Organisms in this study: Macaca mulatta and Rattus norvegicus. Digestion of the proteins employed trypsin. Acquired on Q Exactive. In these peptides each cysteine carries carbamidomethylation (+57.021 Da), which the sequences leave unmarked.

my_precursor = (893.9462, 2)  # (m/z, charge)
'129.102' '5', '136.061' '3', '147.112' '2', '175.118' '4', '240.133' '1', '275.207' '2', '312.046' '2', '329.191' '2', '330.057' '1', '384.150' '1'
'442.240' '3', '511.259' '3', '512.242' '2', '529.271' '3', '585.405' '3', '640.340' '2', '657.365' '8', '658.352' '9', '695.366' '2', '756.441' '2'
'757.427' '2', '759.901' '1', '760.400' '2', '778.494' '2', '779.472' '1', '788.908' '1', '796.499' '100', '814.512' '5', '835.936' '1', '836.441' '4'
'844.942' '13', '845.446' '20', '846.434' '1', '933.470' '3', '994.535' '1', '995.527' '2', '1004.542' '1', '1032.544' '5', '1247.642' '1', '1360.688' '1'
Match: IGS[+79.9663]LDNITHVPGGGNKK
Probability: 85%
Lower-ranked matches: something else, 15%
Theoretical neutral mass: 1785.8775 Da | Precursor mass error: +0.2 ppm | Explained intensity: 31%
Peaks accounted for: 147.112 (y1), 275.207 (y2), 657.365 (y7), 756.441 (y8), 994.535 (y10), 129.102 (y1-H2O), 640.340 (y7-NH3), 759.901 (y15-H3PO4^2), 240.133 (b3-H3PO4), 695.366 (b7-H3PO4), 933.470 (b9-H3PO4), 1032.544 (b10-H3PO4), 844.942 (parent-H3PO4^2), 760.400 (y15-H3PO4^2 13C), 845.446 (parent-H3PO4^2 13C)